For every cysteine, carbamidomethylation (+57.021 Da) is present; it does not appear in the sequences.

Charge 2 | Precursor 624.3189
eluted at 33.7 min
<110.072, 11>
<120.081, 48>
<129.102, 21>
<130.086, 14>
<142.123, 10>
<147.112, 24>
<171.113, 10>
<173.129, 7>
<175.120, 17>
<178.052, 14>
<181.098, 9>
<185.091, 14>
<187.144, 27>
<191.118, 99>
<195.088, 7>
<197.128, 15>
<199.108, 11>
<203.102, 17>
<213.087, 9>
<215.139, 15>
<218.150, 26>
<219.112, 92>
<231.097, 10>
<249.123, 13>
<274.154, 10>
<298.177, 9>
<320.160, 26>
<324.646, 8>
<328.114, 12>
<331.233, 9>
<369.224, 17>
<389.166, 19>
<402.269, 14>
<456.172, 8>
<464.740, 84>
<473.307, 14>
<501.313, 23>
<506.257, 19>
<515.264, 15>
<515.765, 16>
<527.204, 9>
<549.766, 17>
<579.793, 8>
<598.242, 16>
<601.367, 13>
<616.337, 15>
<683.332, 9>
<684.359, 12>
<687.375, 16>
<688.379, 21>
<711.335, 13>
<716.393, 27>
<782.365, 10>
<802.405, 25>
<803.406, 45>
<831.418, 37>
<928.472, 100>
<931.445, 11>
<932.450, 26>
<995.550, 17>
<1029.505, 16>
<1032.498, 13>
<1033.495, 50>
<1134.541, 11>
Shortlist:
1. AFTPDDQAALAK, probability 99%
Calculated mass: 1246.6194 Da
Mass error: +3.1 ppm
Intensity explained: 58%
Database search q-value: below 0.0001
From protein: Helicase HerA-like C-terminal domain-containing protein (RAM_36330, A0A9R0P3X2)
Protein positions: 349-360
Taxon: Amycolatopsis mediterranei
Neutral mass: 1246.623 Da
Fragment matches:
<110.072, 11> ?
<120.081, 48> imm(F)
<129.102, 21> y1-H2O
<130.086, 14> y1-NH3
<142.123, 10> ?
<147.112, 24> y1
<171.113, 10> internal TP-CO
<173.129, 7> ?
<175.120, 17> ?
<178.052, 14> ?
<181.098, 9> internal TP-H2O
<185.091, 14> internal PD-CO
<187.144, 27> ?
<191.118, 99> a2
<195.088, 7> ?
<197.128, 15> ?
<199.108, 11> internal TP
<203.102, 17> ?
<213.087, 9> internal PD
<215.139, 15> ?
<218.150, 26> y2
<219.112, 92> b2
<231.097, 10> ?
<249.123, 13> internal FT
<274.154, 10> ?
<298.177, 9> ?
<320.160, 26> b3
<324.646, 8> ?
<328.114, 12> internal PDD
<331.233, 9> y3
<369.224, 17> ?
<389.166, 19> ?
<402.269, 14> y4
<456.172, 8> internal PDDQ
<464.740, 84> y9++
<473.307, 14> y5
<501.313, 23> ?
<506.257, 19> y10-H2O++
<515.264, 15> y10++
<515.765, 16> y10++ isotope
<527.204, 9> ?
<549.766, 17> ?
<579.793, 8> y11-H2O++
<598.242, 16> internal PDDQAA
<601.367, 13> y6
<616.337, 15> ?
<683.332, 9> ?
<684.359, 12> ?
<687.375, 16> ?
<688.379, 21> ?
<711.335, 13> ?
<716.393, 27> y7
<782.365, 10> ?
<802.405, 25> ?
<803.406, 45> ?
<831.418, 37> y8
<928.472, 100> y9
<931.445, 11> ?
<932.450, 26> ?
<995.550, 17> ?
<1029.505, 16> ?
<1032.498, 13> ?
<1033.495, 50> ?
<1134.541, 11> ?

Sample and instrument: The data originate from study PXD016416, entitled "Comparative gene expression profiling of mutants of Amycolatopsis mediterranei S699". Source organism: Amycolatopsis mediterranei S699. The protease used was trypsin. The mass spectrometer was Q Exactive.